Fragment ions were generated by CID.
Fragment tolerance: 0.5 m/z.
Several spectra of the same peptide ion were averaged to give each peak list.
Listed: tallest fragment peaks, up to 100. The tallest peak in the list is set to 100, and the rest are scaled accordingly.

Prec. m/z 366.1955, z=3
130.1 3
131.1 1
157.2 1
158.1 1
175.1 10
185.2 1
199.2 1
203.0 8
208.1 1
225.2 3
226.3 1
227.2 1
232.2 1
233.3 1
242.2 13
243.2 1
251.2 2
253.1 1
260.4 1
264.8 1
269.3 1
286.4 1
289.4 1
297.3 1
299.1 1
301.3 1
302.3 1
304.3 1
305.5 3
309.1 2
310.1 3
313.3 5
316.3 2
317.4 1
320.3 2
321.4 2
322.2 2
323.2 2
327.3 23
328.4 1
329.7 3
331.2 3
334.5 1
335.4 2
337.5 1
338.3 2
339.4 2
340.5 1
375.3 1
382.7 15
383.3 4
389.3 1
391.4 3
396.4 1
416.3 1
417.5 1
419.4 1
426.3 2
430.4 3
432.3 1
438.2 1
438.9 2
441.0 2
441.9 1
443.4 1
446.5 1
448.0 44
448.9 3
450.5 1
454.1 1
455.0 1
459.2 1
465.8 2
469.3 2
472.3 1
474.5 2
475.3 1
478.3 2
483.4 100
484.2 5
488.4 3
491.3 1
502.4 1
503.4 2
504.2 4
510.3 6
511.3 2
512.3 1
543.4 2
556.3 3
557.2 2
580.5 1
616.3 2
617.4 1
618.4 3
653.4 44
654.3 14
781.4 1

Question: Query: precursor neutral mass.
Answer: 1095.565 Da, calculated as (m/z − 1.00728) × 3.

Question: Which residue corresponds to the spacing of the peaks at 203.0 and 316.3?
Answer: The gap amounts to 113.3; the matching residue is leucine or isoleucine (L/I) at residue mass 113.1.

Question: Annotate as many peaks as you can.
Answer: y8^2 483.4, y7^2 448.0, y5 653.4, y5^2 327.3, y6-NH3^2 or y6-H2O^2 382.7, y5 M+1 654.3, y1 175.1, b2 203.0, y6^2 391.4, y4 556.3, y2 322.2, b3 316.3

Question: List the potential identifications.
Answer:
1. MALQPPHFR (99%)

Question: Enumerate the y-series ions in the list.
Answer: y1, y2, y4, y5, y6, y7 and y8.

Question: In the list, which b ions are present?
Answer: b2 and b3.